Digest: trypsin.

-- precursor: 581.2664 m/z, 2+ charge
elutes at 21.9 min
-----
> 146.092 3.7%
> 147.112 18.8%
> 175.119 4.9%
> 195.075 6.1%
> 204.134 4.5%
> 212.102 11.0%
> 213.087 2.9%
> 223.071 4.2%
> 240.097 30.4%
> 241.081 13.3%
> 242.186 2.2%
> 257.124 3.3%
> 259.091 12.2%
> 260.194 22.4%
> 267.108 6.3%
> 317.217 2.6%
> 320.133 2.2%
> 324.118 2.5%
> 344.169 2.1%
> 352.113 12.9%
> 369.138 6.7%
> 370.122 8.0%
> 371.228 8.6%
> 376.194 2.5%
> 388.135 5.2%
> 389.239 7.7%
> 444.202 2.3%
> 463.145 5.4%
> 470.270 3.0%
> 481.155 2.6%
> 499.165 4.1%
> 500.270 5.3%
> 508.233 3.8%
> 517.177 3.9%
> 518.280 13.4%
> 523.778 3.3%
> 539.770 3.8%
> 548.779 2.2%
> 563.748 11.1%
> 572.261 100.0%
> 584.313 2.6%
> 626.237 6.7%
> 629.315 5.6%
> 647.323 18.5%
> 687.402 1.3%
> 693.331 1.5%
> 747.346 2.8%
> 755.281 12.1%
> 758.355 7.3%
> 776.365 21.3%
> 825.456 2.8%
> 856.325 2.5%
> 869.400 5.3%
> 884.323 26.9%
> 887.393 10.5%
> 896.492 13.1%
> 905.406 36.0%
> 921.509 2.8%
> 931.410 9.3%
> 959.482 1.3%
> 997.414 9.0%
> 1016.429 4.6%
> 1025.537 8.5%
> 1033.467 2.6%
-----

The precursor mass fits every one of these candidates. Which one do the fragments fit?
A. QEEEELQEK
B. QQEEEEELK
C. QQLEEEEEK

B, which is QQEEEEELK. The number of matched b and y ions is 2 for A, 9 for B and 4 for C.

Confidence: 99%
Peak labels:
- 572.26: precursor-H2O^2
- 905.41: y7
- 240.10: b2-NH3
- 884.32: b7-H2O
- 260.19: y2
- 776.37: y6
- 147.11: y1
- 647.32: y5
- 518.28: y4
- 241.08: int(EE-H2O)
- 259.09: int(EE)
- 755.28: b6-H2O
- 887.39: y7-H2O
- 997.41: b8-H2O
- 371.23: y3-H2O
- 370.12: int(EEE-H2O)
- 389.24: y3
- 758.36: y6-H2O
- 369.14: b3-NH3
- 626.24: b5-H2O
- 629.32: y5-H2O
- 500.27: y4-H2O
- 388.14: int(EEE)
- 1016.43: y8-NH3
- 517.18: int(EEEE)
- 508.23: y8-H2O^2
- 257.12: b2
- 1033.47: y8
- 444.20: y7-H2O^2
- 242.19: y2-H2O